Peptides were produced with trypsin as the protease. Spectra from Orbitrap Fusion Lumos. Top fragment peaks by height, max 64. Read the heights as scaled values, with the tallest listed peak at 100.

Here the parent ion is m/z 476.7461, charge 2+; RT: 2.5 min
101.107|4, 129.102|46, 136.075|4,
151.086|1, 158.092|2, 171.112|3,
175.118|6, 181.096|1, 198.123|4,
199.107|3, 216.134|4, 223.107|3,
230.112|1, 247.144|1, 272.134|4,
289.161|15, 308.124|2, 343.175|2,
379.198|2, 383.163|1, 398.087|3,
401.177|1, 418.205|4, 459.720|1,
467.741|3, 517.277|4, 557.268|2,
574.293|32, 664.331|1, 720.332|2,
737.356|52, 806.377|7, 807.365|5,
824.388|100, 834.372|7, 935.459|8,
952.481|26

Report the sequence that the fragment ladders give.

The neutral mass is 951.478 Da for the 2+ precursor at m/z 476.7461.

From a start of water plus a proton (19.018), the y ions read from the C-terminal end:
y1 175.118: +156.100 = R
y2 289.161: +114.043 = N
y3 418.205: +129.044 = E
y4 517.277: +99.072 = V
y5 574.293: +57.016 = G
y6 737.356: +163.063 = Y
y7 824.388: +87.032 = S
Delta (MH+ - last y): 128.10 = K

b series from the N-terminal end, starting value H+ (1.007):
b2 216.134: +215.127 = possibly K + S (order not shown)
b3 379.198: +163.064 = Y
b 664.331: +285.133 = possibly E + R, or V + W (order not shown)
The whole peptide (MH+ - H2O) lies 270.14 above the last b ion, matching possibly N + R (order not shown)

Peptide matched to the spectrum: KSYGVENR, computed mass 951.477 Da.

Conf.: 0.99
Ion assignments:
101.107  a1
136.075  immonium Y
158.092  y1-NH3
175.118  y1
198.123  b2-H2O
199.107  b2-NH3
216.134  b2
272.134  y2-NH3
289.161  y2
308.124  int SYG
379.198  b3
401.177  y3-NH3
418.205  y3
467.741  p-H2O(2+)
517.277  y4
557.268  y5-NH3
574.293  y5
664.331  b6
720.332  y6-NH3
737.356  y6
806.377  y7-H2O
807.365  y7-NH3
824.388  y7
952.481  p